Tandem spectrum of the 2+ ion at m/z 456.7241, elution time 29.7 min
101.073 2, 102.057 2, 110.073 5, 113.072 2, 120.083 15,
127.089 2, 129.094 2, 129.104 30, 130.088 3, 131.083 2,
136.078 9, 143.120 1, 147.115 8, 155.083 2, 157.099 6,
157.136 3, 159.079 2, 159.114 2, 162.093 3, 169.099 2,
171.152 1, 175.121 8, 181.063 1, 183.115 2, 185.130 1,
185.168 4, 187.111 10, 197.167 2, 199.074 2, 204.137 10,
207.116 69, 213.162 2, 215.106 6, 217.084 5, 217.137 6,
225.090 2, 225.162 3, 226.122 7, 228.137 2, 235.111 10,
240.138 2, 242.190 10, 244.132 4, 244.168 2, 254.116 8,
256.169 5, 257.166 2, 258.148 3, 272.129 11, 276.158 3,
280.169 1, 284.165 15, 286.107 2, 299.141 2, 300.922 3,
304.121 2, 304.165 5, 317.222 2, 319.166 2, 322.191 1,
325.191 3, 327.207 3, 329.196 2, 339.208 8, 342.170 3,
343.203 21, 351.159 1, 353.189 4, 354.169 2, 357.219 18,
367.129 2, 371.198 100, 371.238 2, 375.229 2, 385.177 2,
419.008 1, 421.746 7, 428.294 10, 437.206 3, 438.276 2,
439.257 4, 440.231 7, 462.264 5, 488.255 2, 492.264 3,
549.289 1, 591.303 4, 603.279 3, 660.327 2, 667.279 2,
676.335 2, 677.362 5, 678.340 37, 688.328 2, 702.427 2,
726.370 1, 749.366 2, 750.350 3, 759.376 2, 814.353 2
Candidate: SFSESVQ(+0.98)K
Conf.: strong
Modified residues: deamidation on Q7
Theoretical neutral mass: 911.4236 Da
Mass error: +11.0 ppm
Share of listed intensity explained: 34%
Protein's organism: Brochothrix thermosphacta
Order taken from the database: S1-F2
Annotated peaks: 102.06 (immonium E), 120.08 (immonium F), 129.10 (y1-H2O), 130.09 (y1-NH3), 147.12 (y1), 207.12 (a2), 235.11 (b2), 258.15 (y2-H2O), 276.16 (y2), 357.22 (y3-H2O), 375.23 (y3), 462.26 (y4), 591.30 (y5), 660.33 (y6-H2O), 678.34 (y6)

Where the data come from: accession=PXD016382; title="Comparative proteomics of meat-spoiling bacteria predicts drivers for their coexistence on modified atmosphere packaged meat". Experimental condition: material: bacterial cells; medium: meat simulation medium; time: exponential growth phase. Digestion enzyme: trypsin. Note that the data were acquired on Q Exactive HF-X with HCD fragmentation.